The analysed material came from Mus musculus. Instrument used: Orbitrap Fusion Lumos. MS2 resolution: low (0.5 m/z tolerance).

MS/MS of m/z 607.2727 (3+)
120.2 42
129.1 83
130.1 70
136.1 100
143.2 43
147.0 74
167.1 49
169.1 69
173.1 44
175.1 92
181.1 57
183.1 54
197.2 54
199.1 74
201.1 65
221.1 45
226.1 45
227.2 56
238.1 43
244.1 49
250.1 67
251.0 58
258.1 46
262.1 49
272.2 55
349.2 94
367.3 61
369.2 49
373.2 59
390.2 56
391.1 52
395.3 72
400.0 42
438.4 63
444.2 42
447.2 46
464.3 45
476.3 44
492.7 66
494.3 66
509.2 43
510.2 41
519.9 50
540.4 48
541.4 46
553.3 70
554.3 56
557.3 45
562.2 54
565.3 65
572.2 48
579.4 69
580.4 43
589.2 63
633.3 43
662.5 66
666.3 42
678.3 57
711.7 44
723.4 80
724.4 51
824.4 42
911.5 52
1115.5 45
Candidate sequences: {"ES(ph)PVSDLTSTGLYQDK": "fair, 75%", "ESPVS(ph)DLTSTGLYQDK": "speculative, 10%", "ESPVSDLT(ph)STGLYQDK": "speculative, 5%"}
The site of the modification is ambiguous.
Protein match: Microtubule-associated protein 1B (Map1b, P14873) | Measured neutral mass: 1818.796 Da
Annotated peaks for the first candidate: [(147.0, "y1+"), (262.1, "y2+"), (390.2, "y3+"), (553.3, "y4+"), (666.3, "y5+"), (723.4, "y6+"), (824.4, "y7+"), (911.5, "y8+"), (129.1, "y1-H2O+"), (136.1, "immonium Y")]